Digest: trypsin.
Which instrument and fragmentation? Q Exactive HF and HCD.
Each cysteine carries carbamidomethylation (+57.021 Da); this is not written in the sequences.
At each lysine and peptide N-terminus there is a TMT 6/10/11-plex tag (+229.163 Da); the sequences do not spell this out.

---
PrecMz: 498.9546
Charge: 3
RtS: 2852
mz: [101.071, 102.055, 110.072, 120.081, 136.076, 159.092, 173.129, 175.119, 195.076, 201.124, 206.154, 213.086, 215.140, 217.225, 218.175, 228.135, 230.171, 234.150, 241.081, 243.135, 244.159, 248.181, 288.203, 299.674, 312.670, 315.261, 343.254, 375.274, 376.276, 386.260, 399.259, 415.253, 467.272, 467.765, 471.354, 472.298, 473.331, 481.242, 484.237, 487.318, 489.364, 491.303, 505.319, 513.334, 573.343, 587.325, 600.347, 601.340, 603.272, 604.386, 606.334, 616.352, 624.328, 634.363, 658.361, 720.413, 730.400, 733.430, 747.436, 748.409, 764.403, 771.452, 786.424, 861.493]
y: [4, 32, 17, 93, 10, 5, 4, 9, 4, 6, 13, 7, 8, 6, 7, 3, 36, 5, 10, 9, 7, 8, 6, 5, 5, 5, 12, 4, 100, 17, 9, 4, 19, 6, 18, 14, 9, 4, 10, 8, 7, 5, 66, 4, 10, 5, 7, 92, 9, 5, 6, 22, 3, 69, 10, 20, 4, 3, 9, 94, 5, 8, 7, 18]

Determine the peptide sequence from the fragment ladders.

The precursor, m/z 498.9546 with charge state 3+, has neutral mass 1493.842 Da.

y ladder as read from the C-terminus, with water plus a proton (19.018) as the base:
y1 376.276: +357.258 = K(+229.16)
y2 505.319: +129.043 = E
y3 634.363: +129.044 = E
Last y -> MH+ (whole peptide): 860.49 = a gap, not read here

Starting from a proton (1.007), the b series reads from the N-terminus:
b1 343.254: +342.247 = L/I with the terminal +229.16
b2 472.298: +129.044 = E
b3 601.340: +129.042 = E
b4 748.409: +147.069 = F
b5 861.493: +113.084 = L/I
Taking water and the last b ion from MH+ leaves 615.35 = a gap, not read here

The matched sequence, IEEFLEEK, has a theoretical mass of 1493.838 Da. The masses do not tell L from I, so that choice is not read from the ladders.

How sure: secure
Fragment annotation: 376.276 (y1) | 748.409 (b4) | 120.081 (Imm-F) | 601.340 (b3) | 634.363 (y3) | 505.319 (y2) | 230.171 (tag ion) | 102.055 (Imm-E) | 616.352 (y3-H2O) | 720.413 (a4) | 861.493 (b5) | 472.298 (b2) | 343.254 (b1) | 573.343 (a3) | 243.135 (LE internal) | 215.140 (LE-CO internal) | 244.159 (y2-H2O++) | 315.261 (a1) | 730.400 (b4-H2O)